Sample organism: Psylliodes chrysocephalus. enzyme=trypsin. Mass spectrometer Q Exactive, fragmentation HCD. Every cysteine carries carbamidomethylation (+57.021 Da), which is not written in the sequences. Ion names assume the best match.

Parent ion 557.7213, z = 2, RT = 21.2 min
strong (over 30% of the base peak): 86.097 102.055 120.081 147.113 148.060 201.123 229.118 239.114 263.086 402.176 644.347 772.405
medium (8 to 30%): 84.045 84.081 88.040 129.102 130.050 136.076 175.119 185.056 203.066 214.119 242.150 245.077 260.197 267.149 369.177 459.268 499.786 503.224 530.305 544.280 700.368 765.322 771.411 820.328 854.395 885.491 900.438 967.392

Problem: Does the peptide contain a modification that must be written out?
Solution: Negative.

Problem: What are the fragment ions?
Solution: 84.045 -> immonium E-H2O | 88.040 -> immonium D | 102.055 -> immonium E | 120.081 -> immonium F | 130.050 -> y1-H2O | 136.076 -> immonium Y | 148.060 -> y1 | 239.114 -> b2 | 245.077 -> y2-H2O | 263.086 -> y2 | 402.176 -> b3 | 503.224 -> b4 | 765.322 -> b6

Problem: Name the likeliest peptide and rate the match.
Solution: {"THYTFDSDE": "99%"}

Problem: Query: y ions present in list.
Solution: y1 and y2.

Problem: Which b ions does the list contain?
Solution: b2, b3, b4 and b6.

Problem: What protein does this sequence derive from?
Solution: NADH dehydrogenase [ubiquinone] 1 beta subcomplex subunit 8, mitochondrial (PSYICH_LOCUS11089, A0A9P0CZ06), residues 165 to 173.

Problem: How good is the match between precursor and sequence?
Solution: The error is +2.7 ppm, given a calculated m/z of 557.7198.